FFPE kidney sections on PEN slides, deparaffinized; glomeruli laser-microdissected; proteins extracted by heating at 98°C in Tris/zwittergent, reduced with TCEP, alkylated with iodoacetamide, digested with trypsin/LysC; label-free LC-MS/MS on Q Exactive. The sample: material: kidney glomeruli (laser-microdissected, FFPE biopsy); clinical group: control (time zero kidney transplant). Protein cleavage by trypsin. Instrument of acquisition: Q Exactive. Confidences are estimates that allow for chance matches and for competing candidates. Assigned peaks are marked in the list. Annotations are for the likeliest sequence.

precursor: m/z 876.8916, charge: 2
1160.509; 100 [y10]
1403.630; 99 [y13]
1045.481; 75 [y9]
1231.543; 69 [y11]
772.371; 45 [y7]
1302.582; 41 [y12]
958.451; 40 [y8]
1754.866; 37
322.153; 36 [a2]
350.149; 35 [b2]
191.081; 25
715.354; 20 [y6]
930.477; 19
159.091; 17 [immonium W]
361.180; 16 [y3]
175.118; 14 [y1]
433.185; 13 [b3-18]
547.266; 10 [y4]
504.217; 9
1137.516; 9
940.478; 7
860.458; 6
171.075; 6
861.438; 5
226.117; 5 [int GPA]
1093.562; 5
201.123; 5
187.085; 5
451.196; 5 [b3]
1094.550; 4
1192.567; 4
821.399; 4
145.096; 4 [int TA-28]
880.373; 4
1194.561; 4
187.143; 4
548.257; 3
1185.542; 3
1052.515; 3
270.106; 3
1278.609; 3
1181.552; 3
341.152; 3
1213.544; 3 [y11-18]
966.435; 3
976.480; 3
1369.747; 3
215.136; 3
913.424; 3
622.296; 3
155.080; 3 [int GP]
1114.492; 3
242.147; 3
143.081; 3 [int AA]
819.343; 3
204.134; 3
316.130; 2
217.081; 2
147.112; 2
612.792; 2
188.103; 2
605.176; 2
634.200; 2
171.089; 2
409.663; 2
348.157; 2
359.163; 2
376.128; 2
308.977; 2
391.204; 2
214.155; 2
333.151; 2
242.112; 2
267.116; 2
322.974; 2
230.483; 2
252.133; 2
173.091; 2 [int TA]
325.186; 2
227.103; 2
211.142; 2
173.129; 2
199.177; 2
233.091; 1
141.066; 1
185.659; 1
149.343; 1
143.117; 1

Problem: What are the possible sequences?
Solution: {"YWTAAN[Deamidated]SWGPAWGER": "99%"}

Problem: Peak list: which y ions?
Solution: y1, y3, y4, y6, y7, y8, y9, y10, y11, y12 and y13.

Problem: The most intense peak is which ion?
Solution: The identity of the m/z 1160.509 peak is y10: the last 10 residues (NSWGPAWGER), charge 1+.

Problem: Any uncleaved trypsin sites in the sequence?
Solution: None.

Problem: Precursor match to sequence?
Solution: Calculation gives m/z 876.8919, hence an error of -0.3 ppm.